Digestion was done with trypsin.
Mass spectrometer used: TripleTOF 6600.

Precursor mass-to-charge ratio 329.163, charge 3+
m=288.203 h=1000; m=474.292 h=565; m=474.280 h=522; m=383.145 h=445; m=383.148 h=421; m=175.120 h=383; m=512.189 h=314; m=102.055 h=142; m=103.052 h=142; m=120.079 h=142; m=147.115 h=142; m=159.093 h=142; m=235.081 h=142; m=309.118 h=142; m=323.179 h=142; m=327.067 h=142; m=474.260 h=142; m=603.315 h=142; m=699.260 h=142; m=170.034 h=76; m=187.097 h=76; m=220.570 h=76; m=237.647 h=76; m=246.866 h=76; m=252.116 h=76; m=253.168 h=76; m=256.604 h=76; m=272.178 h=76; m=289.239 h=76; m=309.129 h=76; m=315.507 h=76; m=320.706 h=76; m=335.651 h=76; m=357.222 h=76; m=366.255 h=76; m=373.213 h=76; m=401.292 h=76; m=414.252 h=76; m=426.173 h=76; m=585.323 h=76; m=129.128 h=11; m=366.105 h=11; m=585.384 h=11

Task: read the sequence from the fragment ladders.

The precursor, m/z 329.163 with charge state 3+, has neutral mass 984.467 Da.

The y ions, taken from the C-terminus, build up from water plus a proton (19.018):
y1 175.120: +156.102 = R
y2 288.203: +113.083 = L/I
y3 474.280: +186.077 = W
y4 603.315: +129.035 = E
Going from the last y ion to the whole peptide (MH+): 382.16 = an unread stretch

Take a proton (1.007) as the start and read the b series from the N-terminus:
b2 252.116: +251.109 = possibly H + N
b3 383.148: +131.032 = M
b4 512.189: +129.041 = E
Final b -> MH+ less water: 455.27 = an unread stretch

These singly charged ions give only part of the sequence: [251.109 Da]MEWLR. Mass does not tell L from I, so L stands for either.

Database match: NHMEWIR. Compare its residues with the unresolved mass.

Gap 251.109 -> NH (251.102)
Whole peptide: calculated 984.460 Da, measured 984.467.

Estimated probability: 99%
Fragment assignments: 102.055 is immonium E, 159.093 is immonium W, 175.120 is y1, 235.081 is b2-NH3, 237.647 is y3(2+), 252.116 is b2, 256.604 is b4(2+), 288.203 is y2, 383.148 is b3, 474.280 is y3, 512.189 is b4, 585.323 is y4-H2O, 603.315 is y4